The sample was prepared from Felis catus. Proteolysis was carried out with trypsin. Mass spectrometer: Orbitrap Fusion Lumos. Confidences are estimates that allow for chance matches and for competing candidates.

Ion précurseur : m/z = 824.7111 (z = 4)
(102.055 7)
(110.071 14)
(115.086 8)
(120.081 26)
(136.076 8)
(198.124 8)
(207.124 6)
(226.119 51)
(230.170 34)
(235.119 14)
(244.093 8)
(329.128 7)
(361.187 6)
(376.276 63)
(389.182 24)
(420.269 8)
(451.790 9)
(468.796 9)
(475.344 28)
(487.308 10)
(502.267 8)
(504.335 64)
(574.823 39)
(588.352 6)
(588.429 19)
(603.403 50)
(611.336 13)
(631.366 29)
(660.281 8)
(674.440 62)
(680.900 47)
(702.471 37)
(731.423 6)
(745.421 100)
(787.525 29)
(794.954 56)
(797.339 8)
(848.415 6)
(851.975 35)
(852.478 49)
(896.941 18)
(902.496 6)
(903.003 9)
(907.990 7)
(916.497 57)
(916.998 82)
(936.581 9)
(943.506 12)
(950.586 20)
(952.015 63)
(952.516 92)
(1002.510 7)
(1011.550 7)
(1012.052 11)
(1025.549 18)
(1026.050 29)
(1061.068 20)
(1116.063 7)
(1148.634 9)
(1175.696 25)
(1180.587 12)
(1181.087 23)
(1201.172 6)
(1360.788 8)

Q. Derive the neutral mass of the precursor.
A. Neutral mass: 3294.815 Da; formula: (m/z − 1.00728) × 4.

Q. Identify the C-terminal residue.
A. The residue is lysine (K).

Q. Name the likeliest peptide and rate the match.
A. (tmt)-SLK(tmt)DMDLVEVNEAFAPQYLAVQK(tmt) [99%]

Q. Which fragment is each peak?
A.
* 102.055 = Imm-E
* 120.081 = Imm-F
* 136.076 = Imm-Y
* 198.124 = int PQ-CO
* 226.119 = int PQ
* 230.170 = tag ion
* 244.093 = int NE
* 376.276 = y1
* 389.182 = int PQY
* 451.790 = b4^2
* 487.308 = y2-NH3
* 502.267 = int PQYL
* 504.335 = y2
* 574.823 = b6^2
* 588.352 = y8^2
* 603.403 = y3
* 631.366 = b7^2
* 674.440 = y4
* 680.900 = b8^2
* 745.421 = b9^2
* 787.525 = y5
* 794.954 = b10^2
* 851.975 = b11^2
* 852.478 = b11^2 M+1
* 907.990 = b12-NH3^2
* 916.497 = b12^2
* 916.998 = b12^2 M+1
* 943.506 = b13-NH3^2
* 950.586 = y6
* 952.015 = b13^2
* 952.516 = b13^2 M+1
* 1025.549 = b14^2
* 1026.050 = b14^2 M+1
* 1061.068 = b15^2
* 1148.634 = b6
* 1175.696 = y8
* 1360.788 = b8

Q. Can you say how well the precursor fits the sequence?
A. Calculated m/z: 824.7108; error: +0.3 ppm.